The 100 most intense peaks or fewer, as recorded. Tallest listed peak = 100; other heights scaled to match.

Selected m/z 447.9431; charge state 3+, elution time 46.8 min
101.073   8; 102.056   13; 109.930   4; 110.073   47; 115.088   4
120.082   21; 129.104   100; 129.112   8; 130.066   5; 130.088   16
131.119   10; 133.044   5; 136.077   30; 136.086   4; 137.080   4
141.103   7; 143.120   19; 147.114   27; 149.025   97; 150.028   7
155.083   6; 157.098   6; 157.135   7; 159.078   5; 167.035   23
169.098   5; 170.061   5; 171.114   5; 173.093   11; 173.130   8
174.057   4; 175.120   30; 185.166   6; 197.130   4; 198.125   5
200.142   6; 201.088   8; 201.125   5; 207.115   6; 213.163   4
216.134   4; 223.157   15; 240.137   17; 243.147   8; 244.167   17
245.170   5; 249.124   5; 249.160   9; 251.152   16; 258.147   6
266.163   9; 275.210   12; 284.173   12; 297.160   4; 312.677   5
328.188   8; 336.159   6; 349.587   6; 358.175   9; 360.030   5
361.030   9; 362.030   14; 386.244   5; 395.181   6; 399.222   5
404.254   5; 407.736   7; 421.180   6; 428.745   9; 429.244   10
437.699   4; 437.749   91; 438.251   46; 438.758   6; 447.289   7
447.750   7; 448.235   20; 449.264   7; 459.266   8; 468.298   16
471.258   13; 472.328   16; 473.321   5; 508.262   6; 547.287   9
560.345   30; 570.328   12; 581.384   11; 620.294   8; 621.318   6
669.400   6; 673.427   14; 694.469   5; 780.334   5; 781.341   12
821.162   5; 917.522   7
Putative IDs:
1) [+57.0215]-GKDIVVLGVEKK [0.20]
2) GK[+57.0215]DIVVLGVEKK [0.15]
Explained peaks, taking the likeliest candidate:
ion	m/z
imm(E)	102.056
y1-H2O	129.104
y1-NH3	130.088
y1	147.114
b2	243.147
y2	275.210
b3	358.175
y3-H2O	386.244
y3	404.254
b4	471.258
y5	560.345
b5	570.328
b6	669.400
y6	673.427

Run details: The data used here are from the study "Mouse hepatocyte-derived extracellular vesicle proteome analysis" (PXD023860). Species sampled: Mus musculus. The sample: strain: AML12; material: extracellular vesicles from hepatocyte conditioned medium; genotype: wild type; medium: serum-free medium; time: 48 h conditioning; extract: ultracentrifugation EV pellet. The peptides result from digestion with trypsin. The instrument was Q Exactive.